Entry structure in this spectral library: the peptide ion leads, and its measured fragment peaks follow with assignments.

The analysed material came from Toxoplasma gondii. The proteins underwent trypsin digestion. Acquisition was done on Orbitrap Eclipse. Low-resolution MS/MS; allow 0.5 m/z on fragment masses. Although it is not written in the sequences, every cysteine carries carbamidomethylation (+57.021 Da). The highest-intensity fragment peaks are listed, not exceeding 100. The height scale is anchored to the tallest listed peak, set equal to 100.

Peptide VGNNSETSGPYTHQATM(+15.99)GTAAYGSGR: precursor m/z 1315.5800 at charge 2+
picco 175.14: 11 y(1)
picco 232.22: 10 y(2)
picco 319.22: 10 y(3)
picco 341.26: 7
picco 376.24: 39 y(4)
picco 377.19: 8 y(4)+i
picco 385.22: 8 b(4)
picco 410.22: 8
picco 522.31: 12 y(5)-17
picco 539.34: 39 y(5)
picco 540.26: 10 y(5)+i
picco 556.26: 7
picco 601.39: 7 b(6)
picco 610.37: 31 y(6)
picco 611.41: 10 y(6)+i
picco 625.26: 7
picco 667.37: 8
picco 681.40: 24 y(7)
picco 682.24: 9 y(7)+i
picco 684.40: 12 b(7)-18
picco 710.41: 6
picco 754.41: 8
picco 755.41: 7
picco 782.61: 13
picco 828.50: 6 b(9)-18
picco 839.50: 39 y(9)
picco 840.52: 12 y(9)+i
picco 861.69: 7
picco 880.58: 8
picco 889.75: 20
picco 893.41: 7
picco 896.52: 34 b(17)(2+)
picco 897.48: 15
picco 921.85: 8
picco 922.57: 26
picco 923.62: 16
picco 925.59: 7 b(10)-18
picco 933.16: 11
picco 965.45: 7
picco 980.62: 10
picco 983.73: 19
picco 984.59: 8
picco 986.52: 7 y(10)
picco 1005.74: 10
picco 1006.57: 10
picco 1015.98: 8
picco 1023.66: 40
picco 1024.61: 16
picco 1076.51: 6
picco 1087.61: 16 y(11)
picco 1088.67: 11 y(11)+i
picco 1092.12: 17
picco 1094.64: 57
picco 1095.67: 29
picco 1096.68: 7
picco 1140.50: 6 y(12)-18
picco 1149.30: 7
picco 1158.64: 18 y(12)
picco 1159.68: 9 y(12)+i
picco 1204.64: 8
picco 1205.82: 20
picco 1222.70: 37
picco 1223.71: 26
picco 1224.80: 7
picco 1238.03: 11
picco 1265.99: 11
picco 1266.84: 17
picco 1272.66: 7
picco 1275.04: 24
picco 1275.77: 42
picco 1283.99: 100
picco 1284.81: 37
picco 1286.62: 16 y(13)
picco 1287.68: 13 y(13)+i
picco 1298.86: 10
picco 1307.01: 17
picco 1307.81: 19
picco 1326.67: 6 b(13)-18
picco 1344.75: 15 b(13)
picco 1345.81: 9 b(13)+i
picco 1359.80: 46
picco 1360.82: 23
picco 1361.76: 15
picco 1362.82: 8
picco 1423.81: 14 y(14)
picco 1424.83: 9 y(14)+i
picco 1460.85: 21
picco 1461.83: 18
picco 1472.82: 8 b(14)
picco 1473.80: 17
picco 1524.84: 10 y(15)
picco 1525.91: 9 y(15)+i
picco 1543.85: 9 b(15)
picco 1721.04: 14
picco 1722.02: 10
picco 1778.02: 13
picco 1779.04: 13
picco 1780.03: 7
picco 1865.12: 7
picco 1866.12: 7
Confidence in the match: almost certain, 99%